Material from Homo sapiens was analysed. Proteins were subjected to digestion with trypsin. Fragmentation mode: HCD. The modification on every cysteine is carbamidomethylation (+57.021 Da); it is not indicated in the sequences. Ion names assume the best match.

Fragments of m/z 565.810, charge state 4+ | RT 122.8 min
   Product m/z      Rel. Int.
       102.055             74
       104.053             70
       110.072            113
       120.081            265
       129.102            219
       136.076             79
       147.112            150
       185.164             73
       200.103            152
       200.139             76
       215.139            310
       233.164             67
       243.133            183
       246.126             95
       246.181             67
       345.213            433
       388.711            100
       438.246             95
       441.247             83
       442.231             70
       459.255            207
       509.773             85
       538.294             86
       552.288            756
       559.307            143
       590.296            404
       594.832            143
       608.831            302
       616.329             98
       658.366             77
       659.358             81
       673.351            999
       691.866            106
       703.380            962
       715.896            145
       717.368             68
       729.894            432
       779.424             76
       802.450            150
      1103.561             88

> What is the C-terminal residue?
Lysine [K].

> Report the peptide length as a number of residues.
21 amino acid residues.

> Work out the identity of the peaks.
immonium E 102.055, immonium M 104.053, immonium H 110.072, y1-H2O+ 129.102, y1+ 147.112, a2+ 215.139, b2+ 243.133, y3+ 345.213, y4-H2O+ 441.247, y4-NH3+ 442.231, y4+ 459.255, b9++ 509.773, b10++ 559.307, y5+ 590.296, b12++ 616.329, b13++ 673.351, y6+ 703.380, b14++ 729.894, b15++ 779.424, y7+ 802.450

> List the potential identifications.
LEPGSRHQLVGGNLVIMNPTK (very high, 99%)

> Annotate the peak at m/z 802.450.
m/z: 802.450 | Ion: y7+ | Description: the last 7 residues (VIMNPTK), charge 1+

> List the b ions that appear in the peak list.
b2, b9, b10, b12, b13, b14 and b15.

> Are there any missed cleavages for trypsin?
1 found, after R6.

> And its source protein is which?
Contactin-2 (CNTN2, Q02246), residues 82 to 102.